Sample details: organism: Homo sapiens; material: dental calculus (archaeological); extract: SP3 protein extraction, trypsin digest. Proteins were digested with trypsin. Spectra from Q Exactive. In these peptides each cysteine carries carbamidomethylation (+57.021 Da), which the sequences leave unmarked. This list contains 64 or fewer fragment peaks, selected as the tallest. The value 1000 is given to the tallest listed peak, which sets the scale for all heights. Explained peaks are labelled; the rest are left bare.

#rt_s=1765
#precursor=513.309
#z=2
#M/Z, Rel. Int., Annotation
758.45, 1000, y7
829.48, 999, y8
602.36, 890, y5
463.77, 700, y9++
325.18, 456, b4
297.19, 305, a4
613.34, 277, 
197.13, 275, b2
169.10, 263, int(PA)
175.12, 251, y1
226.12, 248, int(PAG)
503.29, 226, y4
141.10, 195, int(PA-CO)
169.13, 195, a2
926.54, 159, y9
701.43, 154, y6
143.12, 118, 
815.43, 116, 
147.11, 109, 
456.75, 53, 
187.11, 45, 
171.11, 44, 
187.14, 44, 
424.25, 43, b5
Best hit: VPAGVVLTNR
Confidence in the match: 99%
Lower-ranked matches: none
Theoretical neutral mass: 1024.6029 Da
Explained intensity: 89%
Bonds covered: 7 of 9
Neutral mass: 1024.603 Da
Order not shown by the fragments: L7-N9